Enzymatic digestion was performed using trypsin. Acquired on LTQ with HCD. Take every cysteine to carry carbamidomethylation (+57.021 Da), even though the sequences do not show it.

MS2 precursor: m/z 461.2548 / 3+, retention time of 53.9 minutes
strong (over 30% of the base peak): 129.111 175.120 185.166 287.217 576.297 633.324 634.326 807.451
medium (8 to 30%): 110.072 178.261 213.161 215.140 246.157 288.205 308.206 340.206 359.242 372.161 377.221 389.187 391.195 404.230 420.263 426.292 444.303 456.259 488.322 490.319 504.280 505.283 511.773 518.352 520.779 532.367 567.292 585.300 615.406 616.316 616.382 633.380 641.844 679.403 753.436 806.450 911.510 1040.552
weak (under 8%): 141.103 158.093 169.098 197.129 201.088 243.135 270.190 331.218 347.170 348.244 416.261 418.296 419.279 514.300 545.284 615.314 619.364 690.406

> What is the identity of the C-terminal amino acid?
It is arginine (R).

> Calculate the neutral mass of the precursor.
That works out to 1380.743 Da: (m/z − 1.00728) × 3.

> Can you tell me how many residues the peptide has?
12 residues long.

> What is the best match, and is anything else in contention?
{"VIEEGTHQSLIR": 0.99}

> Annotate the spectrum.
immonium H (110.07) | y1-NH3 (158.09) | y1 (175.12) | a2 (185.17) | b2 (213.16) | y2 (288.21) | y6^2+ (377.22) | y8^2+ (456.26) | y4 (488.32) | y9-H2O^2+ (511.77) | y9^2+ (520.78) | y10-H2O^2+ (576.30) | y10^2+ (585.30) | y5 (616.38) | y11^2+ (641.84) | y6 (753.44) | y8 (911.51) | y9 (1040.55)

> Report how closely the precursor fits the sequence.
A theoretical m/z of 461.2527 puts the error at +4.7 ppm.

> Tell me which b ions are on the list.
b2.

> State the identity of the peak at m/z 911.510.
Peak m/z 911.510 -> y8: the last 8 residues (GTHQSLIR), charge 1+.